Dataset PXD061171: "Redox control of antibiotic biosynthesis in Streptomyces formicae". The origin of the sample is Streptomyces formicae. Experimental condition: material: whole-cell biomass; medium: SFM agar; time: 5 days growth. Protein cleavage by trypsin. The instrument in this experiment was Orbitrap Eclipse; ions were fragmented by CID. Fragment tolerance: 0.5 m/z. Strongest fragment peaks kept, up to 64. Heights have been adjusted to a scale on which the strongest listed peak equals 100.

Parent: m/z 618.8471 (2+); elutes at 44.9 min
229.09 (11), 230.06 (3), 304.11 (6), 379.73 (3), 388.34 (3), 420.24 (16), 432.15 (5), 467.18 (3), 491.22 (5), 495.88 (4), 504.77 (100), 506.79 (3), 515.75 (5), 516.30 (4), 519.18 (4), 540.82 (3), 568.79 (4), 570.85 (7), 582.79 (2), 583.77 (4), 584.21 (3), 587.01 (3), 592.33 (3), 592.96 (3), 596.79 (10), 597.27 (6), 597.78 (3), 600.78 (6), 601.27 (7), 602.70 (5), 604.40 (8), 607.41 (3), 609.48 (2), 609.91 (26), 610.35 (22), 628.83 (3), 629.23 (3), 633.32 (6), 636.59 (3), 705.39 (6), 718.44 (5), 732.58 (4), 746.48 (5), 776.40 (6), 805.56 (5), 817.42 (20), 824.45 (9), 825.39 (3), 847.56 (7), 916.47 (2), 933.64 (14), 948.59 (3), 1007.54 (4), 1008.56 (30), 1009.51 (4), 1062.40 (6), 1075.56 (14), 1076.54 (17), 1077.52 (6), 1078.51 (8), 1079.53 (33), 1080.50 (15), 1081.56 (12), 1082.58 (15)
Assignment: [+304.2071]-DAITAATNR
Probability: 0.99
Not ruled out: none close
PTMs: a TMTpro tag on the N-terminus; Chemical formula: C45[13C]7H90N14[15N]2O18; Calculated monoisotopic mass: 1235.6795 Da; Precursor error: +0.2 ppm; Intensity explained: 19%; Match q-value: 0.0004; Organism: Streptomyces formicae; Precursor neutral mass: 1235.680 Da; Order not shown by the fragments: N8-R9
Peak labels:
229.09 11 ?
230.06 3 ?
304.11 6 ?
379.73 3 ?
388.34 3 ?
420.24 16 b1
432.15 5 ?
467.18 3 ?
491.22 5 b2
495.88 4 ?
504.77 100 ?
506.79 3 ?
515.75 5 ?
516.30 4 ?
519.18 4 ?
540.82 3 ?
568.79 4 ?
570.85 7 ?
582.79 2 ?
583.77 4 ?
584.21 3 ?
587.01 3 ?
592.33 3 ?
592.96 3 ?
596.79 10 ?
597.27 6 ?
597.78 3 ?
600.78 6 ?
601.27 7 ?
602.70 5 ?
604.40 8 b3
607.41 3 ?
609.48 2 ?
609.91 26 precursor-H2O^2
610.35 22 ?
628.83 3 ?
629.23 3 ?
633.32 6 y6
636.59 3 ?
705.39 6 b4
718.44 5 ?
732.58 4 ?
746.48 5 y7
776.40 6 b5
805.56 5 ?
817.42 20 y8
824.45 9 ?
825.39 3 ?
847.56 7 b6
916.47 2 ?
933.64 14 ?
948.59 3 b7
1007.54 4 ?
1008.56 30 ?
1009.51 4 ?
1062.40 6 ?
1075.56 14 ?
1076.54 17 ?
1077.52 6 ?
1078.51 8 ?
1079.53 33 ?
1080.50 15 ?
1081.56 12 ?
1082.58 15 ?